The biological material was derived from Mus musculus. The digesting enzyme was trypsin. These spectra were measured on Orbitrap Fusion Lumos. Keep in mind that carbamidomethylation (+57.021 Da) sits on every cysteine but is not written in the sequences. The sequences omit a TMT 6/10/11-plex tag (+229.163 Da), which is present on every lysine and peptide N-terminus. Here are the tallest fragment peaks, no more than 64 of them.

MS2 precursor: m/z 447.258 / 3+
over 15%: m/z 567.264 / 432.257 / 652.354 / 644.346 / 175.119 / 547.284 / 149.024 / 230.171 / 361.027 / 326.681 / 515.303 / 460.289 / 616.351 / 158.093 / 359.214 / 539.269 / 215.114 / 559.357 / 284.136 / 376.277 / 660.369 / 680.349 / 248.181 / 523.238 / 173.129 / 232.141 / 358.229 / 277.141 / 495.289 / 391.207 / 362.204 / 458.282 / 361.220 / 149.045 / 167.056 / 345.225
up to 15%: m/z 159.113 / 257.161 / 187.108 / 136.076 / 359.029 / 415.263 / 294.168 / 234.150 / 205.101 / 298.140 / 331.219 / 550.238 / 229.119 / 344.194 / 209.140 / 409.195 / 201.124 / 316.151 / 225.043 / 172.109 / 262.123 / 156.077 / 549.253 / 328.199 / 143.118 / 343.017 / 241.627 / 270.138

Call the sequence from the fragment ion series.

Taking the precursor at m/z 447.258 with its charge of 3+, we get a neutral mass of 1338.752 Da.

y fragments, read from the C-terminus, starting with one water and one proton (19.018):
y1 175.119: +156.101 = R
y3 361.220: +186.101 = maybe S + V; order not shown
y4 460.289: +99.069 = V
y5 559.357: +99.068 = V
The whole peptide (MH+) lies 780.40 above the last y ion, matching an unassigned stretch

b ions, from the N-terminus, starting at a proton (1.007):
b1 359.214: +358.207 = E with the terminal +229.16
b2 458.282: +99.068 = V
b3 515.303: +57.021 = G
b4 644.346: +129.043 = E

Given the precursor mass, the b ion at 644.346 and the y ion at 559.357 break bonds that are 137.06 apart: H

What the steps support is EVGEHVV<gap 186.101>R; they leave the rest open.

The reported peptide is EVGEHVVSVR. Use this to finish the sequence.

- SV: calculated 186.100, observed 186.101
Peptide mass: 1338.746 Da (calculated).

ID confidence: 99%
Fragment assignments:
b4: 644.346
y1: 175.119
intact tag: 230.171
b3: 515.303
y4: 460.289
a4: 616.351
y1-NH3: 158.093
b1: 359.214
y5: 559.357
b5²⁺: 391.207
b2: 458.282
y3: 361.220
y2-NH3: 257.161
a1: 331.219
y3-NH3: 344.194
y3-H2O²⁺: 172.109